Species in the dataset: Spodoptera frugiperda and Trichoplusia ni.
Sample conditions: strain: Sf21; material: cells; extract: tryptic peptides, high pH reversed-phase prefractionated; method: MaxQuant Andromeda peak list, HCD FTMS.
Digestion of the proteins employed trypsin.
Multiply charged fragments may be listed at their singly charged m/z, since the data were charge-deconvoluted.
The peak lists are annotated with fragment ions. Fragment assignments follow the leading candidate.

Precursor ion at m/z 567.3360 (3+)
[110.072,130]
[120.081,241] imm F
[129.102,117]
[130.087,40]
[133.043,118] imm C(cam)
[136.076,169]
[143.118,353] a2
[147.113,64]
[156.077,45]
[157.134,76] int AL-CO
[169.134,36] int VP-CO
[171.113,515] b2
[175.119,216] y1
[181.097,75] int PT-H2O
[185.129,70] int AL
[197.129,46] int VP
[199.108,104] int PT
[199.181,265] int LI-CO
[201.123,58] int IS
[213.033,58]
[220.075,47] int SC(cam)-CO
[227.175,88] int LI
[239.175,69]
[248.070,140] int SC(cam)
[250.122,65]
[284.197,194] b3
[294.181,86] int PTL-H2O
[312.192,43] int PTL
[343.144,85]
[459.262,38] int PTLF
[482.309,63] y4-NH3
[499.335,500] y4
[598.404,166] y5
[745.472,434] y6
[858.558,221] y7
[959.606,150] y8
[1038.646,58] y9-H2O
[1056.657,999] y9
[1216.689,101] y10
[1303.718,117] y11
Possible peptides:
#1 VALISC(cam)PTLFVPVKR, 0.99
Modifications: carbamidomethylation on C6; Elemental formula: C79H134N20O19S; Explained intensity: 87%; Backbone bonds with an ion: 11 of 14; Observed mass: 1698.986 Da; Residues the ladder does not order: V1-A2, P12-K14